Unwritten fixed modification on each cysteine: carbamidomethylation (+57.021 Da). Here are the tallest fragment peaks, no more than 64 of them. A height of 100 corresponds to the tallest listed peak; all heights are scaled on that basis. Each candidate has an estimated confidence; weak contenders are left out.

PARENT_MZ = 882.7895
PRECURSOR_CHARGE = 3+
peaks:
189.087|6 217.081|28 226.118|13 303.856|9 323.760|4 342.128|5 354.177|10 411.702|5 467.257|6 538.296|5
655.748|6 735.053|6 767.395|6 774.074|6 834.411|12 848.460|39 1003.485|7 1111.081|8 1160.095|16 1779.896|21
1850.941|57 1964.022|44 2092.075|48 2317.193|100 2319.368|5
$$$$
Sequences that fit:
  SELPQQLAISFSERPDPNVSYIR, probability 90%
Mods: none; Formula: C117H184N32O38; Theoretical neutral mass: 2645.3449 Da; Mass error: +0.7 ppm; Explained intensity: 80%; Backbone bonds with an ion: 8 of 22; Taxon: Nitrososphaera viennensis; Neutral mass: 2645.347 Da; Stretches of unproven order: S1-E2, P4-Q5, I9-D16, P17-V19, S20-R23
Annotated peaks:
- a2, 189.087
- b2, 217.081
- PQ internal, 226.118
- PQQ internal, 354.177
- LPQQ internal, 467.257
- y4, 538.296
- y7, 848.460
- y15, 1779.896
- y16, 1850.941
- y17, 1964.022
- y18, 2092.075
- y20, 2317.193

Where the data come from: Sample origin: Nitrososphaera viennensis EN76. Enzyme used for proteolysis: trypsin. Note that the instrument was Q Exactive HF. Fragments with a clear isotope pattern were recalculated as singly charged ions.